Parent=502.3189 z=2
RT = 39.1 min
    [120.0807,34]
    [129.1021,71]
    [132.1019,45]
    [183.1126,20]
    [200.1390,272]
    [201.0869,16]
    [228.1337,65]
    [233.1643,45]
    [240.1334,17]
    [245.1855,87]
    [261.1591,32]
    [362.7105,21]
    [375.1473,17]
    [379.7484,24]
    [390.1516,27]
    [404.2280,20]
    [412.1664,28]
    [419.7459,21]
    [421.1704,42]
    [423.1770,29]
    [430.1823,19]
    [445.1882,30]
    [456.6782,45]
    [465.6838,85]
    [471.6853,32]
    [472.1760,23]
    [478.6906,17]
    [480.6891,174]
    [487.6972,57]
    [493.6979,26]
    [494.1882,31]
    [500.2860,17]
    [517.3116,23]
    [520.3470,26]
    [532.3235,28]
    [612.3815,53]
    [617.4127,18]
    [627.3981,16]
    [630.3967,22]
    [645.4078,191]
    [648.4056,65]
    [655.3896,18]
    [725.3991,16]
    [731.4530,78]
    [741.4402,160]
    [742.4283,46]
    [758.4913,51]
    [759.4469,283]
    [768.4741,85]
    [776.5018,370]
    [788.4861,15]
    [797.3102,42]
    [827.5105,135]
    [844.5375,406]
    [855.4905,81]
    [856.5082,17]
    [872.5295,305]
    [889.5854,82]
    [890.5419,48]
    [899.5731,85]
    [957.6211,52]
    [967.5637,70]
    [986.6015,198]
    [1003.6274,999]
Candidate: NLKQKFIL (very high)
Modified residues: none | Elemental formula: C48H82N12O11 | Theoretical neutral mass: 1002.6226 Da | Mass error: +0.6 ppm | Share of listed intensity explained: 62% | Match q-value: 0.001 | Protein: Hyaluronan mediated motility receptor (HMMR, O75330) | Protein positions: 320-327 | Organism: Homo sapiens | Neutral mass: 1002.623 Da | Order taken from the database: none
Matched peaks: y(1) (132.1019); y(2) (245.1855); y(4) (520.3470); y(5) (648.4056); y(6) (776.5018); y(7) (889.5854); b(2) (228.1337); b(5) (612.3815); b(6) (759.4469); b(7) (872.5295); b(6)-18 (741.4402); b(6)-17 (742.4283); a(2) (200.1390); a(6) (731.4530); a(7) (844.5375); precursor (1003.6274); QKF internal (404.2280); QKFI internal (517.3116); KQKF internal (532.3235); imm F (120.0807)

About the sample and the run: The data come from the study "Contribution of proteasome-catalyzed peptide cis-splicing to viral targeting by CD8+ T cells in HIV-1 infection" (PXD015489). This sample is of Homo sapiens origin. The sample: strain: C8166; material: T cell line cells; treatment: HIV-1 IIIB infection; extract: HLA class I-bound peptides (W6/32 immunoprecipitation). These peptides were analyzed without prior protease digestion. Spectra from Orbitrap Fusion Lumos.